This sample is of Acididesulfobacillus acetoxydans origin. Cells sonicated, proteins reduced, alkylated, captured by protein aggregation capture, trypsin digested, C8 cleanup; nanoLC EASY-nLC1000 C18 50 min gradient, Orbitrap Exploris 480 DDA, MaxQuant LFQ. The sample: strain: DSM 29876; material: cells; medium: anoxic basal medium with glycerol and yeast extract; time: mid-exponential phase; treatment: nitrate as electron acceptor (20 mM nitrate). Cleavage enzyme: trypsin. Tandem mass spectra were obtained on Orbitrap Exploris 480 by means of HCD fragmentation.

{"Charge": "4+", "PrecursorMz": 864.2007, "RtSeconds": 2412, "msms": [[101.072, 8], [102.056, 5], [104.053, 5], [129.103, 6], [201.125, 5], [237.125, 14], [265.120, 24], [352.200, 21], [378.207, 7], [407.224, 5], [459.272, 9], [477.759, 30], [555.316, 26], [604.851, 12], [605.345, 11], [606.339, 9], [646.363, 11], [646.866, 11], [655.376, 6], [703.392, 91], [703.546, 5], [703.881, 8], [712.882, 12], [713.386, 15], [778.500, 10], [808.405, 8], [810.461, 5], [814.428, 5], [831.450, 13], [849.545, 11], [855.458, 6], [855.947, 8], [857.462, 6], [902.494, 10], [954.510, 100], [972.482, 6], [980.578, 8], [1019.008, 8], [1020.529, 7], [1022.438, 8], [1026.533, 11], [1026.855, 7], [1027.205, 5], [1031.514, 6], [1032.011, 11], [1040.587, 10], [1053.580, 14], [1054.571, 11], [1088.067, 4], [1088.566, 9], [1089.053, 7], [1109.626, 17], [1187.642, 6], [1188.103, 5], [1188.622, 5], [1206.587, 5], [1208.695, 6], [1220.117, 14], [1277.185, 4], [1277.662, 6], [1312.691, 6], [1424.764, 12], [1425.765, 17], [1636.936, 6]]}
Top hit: TYLPGLSKDIVMVPLMHDSPDELAQPFGQVR
Match probability: 90%
Other contenders: n/a
Formula: C155H245N39O46S2
Calculated mass: 3452.7472 Da
Bond coverage: 9 of 30
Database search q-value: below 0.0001
Protein match: nitrate reductase (quinone) (DEACI_1355, A0A8S0WF62)
Position in protein: 829-859
Species: Acididesulfobacillus acetoxydans
Precursor neutral mass: 3452.774 Da
Ion assignments:
Q immonium 101.07
E immonium 102.06
M immonium 104.05
a2 237.13
b2 265.12
y6^2 352.20
b3 378.21
y4 459.27
y5 606.34
y6 703.39
y7-NH3 814.43
y7 831.45
y8 902.49
y18^2 1019.01
b20-H2O^2 1089.05
b22^2 1220.12
Likely also present: VVNRPVIAMEVTDIVPPWNEAIK, 3+, precursor 864.15. Ions: b7 778.50, y7 857.46, y8 954.51, b9 980.58, y9 1053.58, b10 1109.63, b11 1208.70, b13 1424.76